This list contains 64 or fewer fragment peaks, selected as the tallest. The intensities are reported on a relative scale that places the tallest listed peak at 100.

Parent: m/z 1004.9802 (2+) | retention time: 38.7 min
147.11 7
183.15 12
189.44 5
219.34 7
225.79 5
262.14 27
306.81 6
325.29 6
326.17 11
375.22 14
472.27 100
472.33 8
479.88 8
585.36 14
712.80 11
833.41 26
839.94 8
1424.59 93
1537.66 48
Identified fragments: y1 at 147.11 | y2 at 262.14 | internal DIP at 326.17 | b3 at 375.22 | y4 at 472.27 | y5 at 585.36 | b12++ at 712.80 | b7 at 833.41 | b12 at 1424.59 | b13 at 1537.66
Call: AFRETIDAC[+57.0215]MNDIPLDK
ID confidence: 90%
Could also be: n/a
Modified residues: carbamidomethylation on C9 | Formula: C85H137N23O29S2 | Mass error: +3.2 ppm | Share of listed intensity explained: 84% | Bonds covered: 6 of 16 | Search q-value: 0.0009 | From protein: Ribulose bisphosphate carboxylase large chain, catalytic domain protein (HMP0721_0955, E6MG22) | Species: Pseudoramibacter alactolyticus | Stretches of unproven order: A1-R3, E4-D7, A8-D12, P14-L15

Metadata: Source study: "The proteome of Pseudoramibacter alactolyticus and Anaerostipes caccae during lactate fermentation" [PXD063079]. Organisms in this study: Anaerostipes caccae and Pseudoramibacter alactolyticus. The sample: material: cells; time: mid-exponential phase. The digesting enzyme was trypsin. Mass spectrometer: Q Exactive. Fragmentation method: HCD.